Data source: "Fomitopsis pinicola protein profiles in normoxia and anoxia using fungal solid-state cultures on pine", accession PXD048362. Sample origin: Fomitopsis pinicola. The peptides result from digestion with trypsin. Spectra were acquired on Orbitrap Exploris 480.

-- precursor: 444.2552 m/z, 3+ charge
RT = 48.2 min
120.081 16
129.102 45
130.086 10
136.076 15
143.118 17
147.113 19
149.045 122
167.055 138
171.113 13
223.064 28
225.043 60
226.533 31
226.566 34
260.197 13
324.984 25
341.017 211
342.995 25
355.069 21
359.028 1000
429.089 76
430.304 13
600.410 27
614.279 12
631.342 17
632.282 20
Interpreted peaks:
- 129.102: y1-H2O+
- 130.086: y1-NH3+
- 147.113: y1+
- 260.197: y2+
- 430.304: y4+
- 600.410: y6+
- 632.282: b5+
Top hit: DMRQTVAVGIIK
P(correct): 90%
Chemical formula: C57H103N17O17S | Calculated monoisotopic mass: 1329.7439 Da | Precursor mass error: -0.1 ppm | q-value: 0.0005 | Measured neutral mass: 1329.744 Da | Residues the ladder does not order: D1-T5, A7-V8, G9-I10